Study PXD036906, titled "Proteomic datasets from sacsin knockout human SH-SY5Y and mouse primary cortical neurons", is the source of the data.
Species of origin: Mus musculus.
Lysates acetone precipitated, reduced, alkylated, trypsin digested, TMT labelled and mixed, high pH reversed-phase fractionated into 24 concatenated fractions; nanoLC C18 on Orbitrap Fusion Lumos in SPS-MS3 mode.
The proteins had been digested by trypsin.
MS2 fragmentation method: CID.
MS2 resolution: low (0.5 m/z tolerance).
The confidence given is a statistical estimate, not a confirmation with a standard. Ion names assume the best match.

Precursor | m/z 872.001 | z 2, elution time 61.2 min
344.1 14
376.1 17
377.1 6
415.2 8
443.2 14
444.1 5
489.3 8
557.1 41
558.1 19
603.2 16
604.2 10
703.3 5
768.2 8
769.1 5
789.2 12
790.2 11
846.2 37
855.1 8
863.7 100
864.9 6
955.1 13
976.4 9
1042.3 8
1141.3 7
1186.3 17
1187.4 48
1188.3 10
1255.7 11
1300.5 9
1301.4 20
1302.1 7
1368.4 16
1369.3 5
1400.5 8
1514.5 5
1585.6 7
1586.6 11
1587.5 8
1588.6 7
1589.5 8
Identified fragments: b1 = 344.1 | y1 = 376.1 | y1+i = 377.1 | a2 = 415.2 | b2 = 443.2 | b2+i = 444.1 | y2 = 489.3 | b3 = 557.1 | b3+i = 558.1 | y3 = 603.2 | b5 = 768.2 | b5+i = 769.1 | y5 = 789.2 | p-NH3²⁺ = 863.7 | y8 = 1186.3 | y9 = 1300.5
Match: [TMT6plex]-NVNPNWSVNIK[TMT6plex]
Est. probability: 99%
Monoisotopic mass: 1741.9881 Da
Explained intensity: 51%
Protein: Serine/threonine-protein kinase DCLK2 (Dclk2, Q6PGN3)
Position in protein: 160-170
Residues whose order the peaks leave open: P4-N5, S7-V8